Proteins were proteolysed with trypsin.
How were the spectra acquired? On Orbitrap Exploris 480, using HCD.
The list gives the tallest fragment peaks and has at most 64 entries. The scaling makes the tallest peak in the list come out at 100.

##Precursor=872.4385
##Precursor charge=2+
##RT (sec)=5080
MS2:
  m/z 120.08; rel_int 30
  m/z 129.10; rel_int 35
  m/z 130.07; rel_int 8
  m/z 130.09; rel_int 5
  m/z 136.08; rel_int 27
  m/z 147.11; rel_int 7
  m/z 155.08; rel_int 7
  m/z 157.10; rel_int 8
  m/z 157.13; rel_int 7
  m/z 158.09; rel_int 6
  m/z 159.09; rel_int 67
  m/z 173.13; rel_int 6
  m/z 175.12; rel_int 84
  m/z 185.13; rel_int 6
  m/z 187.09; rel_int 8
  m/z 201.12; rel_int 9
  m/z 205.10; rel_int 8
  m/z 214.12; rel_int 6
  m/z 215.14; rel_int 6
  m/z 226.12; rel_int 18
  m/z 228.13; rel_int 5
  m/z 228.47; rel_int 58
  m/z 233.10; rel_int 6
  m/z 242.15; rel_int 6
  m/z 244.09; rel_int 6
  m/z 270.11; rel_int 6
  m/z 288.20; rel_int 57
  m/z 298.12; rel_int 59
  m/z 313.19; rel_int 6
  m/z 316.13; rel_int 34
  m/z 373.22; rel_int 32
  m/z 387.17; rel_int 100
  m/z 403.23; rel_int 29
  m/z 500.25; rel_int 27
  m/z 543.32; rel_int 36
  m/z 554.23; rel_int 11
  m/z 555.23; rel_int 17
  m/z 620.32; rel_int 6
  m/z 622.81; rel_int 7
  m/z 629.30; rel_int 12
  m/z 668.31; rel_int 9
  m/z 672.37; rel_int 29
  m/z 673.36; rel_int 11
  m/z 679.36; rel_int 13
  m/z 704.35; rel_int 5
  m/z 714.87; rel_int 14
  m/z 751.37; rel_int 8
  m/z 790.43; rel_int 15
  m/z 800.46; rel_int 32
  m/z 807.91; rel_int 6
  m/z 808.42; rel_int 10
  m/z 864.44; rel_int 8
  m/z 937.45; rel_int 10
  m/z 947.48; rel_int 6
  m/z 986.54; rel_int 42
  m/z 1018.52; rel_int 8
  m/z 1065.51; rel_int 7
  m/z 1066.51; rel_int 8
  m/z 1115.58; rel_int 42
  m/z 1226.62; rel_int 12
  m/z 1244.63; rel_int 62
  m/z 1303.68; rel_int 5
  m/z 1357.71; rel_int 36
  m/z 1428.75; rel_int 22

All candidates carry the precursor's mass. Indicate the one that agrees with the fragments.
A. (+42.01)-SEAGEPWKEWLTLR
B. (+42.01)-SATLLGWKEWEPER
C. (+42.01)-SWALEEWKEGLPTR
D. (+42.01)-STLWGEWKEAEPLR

C, which is (+42.01)-SWALEEWKEGLPTR. Matched ions (b and y): 5 for A, 2 for B, 18 for C and 3 for D.

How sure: 99%
Fragment annotation: y1 +R (175.12) | y3 +PT (373.22) | y5 +GL (543.32) | y6 +E (672.37) | y7 +K (800.46) | y8 +W (986.54) | y9 +E (1115.58) | y10 +E (1244.63) | y10²⁺ (622.81) | y11 +L (1357.71) | y11²⁺ (679.36) | y12 +A (1428.75) | y12²⁺ (714.87) | y13²⁺ +W (807.91) | b2 +(+42.01)-SW (316.13) | b3 +A (387.17) | b4 +L (500.25) | b5 +E (629.30) | y1-NH3 (158.09) | y10-H2O (1226.62) | b2-H2O (298.12) | AL-CO internal (157.13) | AL internal (185.13) | imm. W (159.09) | y13²⁺ iso1 (808.42)